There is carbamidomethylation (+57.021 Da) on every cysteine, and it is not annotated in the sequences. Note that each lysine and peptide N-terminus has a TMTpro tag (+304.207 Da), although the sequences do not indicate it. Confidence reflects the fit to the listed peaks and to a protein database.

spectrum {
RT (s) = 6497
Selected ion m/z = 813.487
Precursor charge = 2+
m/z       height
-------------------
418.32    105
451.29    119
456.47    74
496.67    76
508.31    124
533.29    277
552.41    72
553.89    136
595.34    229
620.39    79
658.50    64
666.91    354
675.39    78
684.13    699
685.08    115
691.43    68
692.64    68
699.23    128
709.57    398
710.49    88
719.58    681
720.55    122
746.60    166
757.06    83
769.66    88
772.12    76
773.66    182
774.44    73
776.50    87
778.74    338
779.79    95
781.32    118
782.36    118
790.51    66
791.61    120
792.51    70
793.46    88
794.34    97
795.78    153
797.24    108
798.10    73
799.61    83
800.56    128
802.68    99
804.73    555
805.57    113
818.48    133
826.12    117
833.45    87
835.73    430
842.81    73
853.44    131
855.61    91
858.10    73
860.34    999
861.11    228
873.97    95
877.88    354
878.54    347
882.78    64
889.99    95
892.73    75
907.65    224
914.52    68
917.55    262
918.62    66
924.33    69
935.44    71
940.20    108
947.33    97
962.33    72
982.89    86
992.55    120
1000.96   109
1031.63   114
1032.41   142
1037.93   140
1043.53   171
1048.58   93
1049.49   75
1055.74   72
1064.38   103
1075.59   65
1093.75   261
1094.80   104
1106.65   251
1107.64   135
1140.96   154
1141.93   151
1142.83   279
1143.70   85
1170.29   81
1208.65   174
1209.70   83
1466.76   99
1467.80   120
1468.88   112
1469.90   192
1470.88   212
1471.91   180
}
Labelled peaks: y1 +K 451.29, y2 +G 508.31, y3 +S 595.34, y4 +N 709.57, y6 +VV 907.65, y8 +SV 1093.75, y9 +D 1208.65, b1 +L 418.32, b2 +D 533.29, b3 +S 620.39, b4 +V 719.58, b5 +V 818.48, b6 +V 917.55, b7 +N 1031.63, y8-H2O 1075.59, b5-H2O 800.56, prec-H2O++ 804.73, y4 13C 710.49, b4 13C 720.55, b6 13C 918.62, y8 13C 1094.80, y9 13C 1209.70
Sequence: LDSVVVNSGK
Reliability: confident, 99%
PTMs: only the fixed ones | Molecular formula: C59[13C]14H126N14[15N]4O22 | Theoretical neutral mass: 1624.9645 Da | Matched intensity: 28% | Cleavages seen: 9 of 9 | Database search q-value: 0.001 | Taxon: Homo sapiens | Observed mass: 1624.959 Da

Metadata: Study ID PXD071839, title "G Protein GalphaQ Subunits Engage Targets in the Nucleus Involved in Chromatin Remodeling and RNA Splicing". Taxonomy: Homo sapiens. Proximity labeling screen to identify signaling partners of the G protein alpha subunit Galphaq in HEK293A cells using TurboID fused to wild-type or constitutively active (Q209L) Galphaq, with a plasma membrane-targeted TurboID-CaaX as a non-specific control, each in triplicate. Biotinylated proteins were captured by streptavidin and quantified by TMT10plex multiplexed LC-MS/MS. Experimental condition: strain: HEK293A; material: cells; extract: streptavidin pulldown of biotinylated proteins; multiplexed conditions: Galphaq(Q209L)-TurboID, Galphaq(wild type)-TurboID, TurboID-CaaX control. The proteins had been digested by trypsin. The mass spectrometer used was Orbitrap Fusion, with CID as the fragmentation method. The fragment scans are low resolution (about ±0.5 m/z).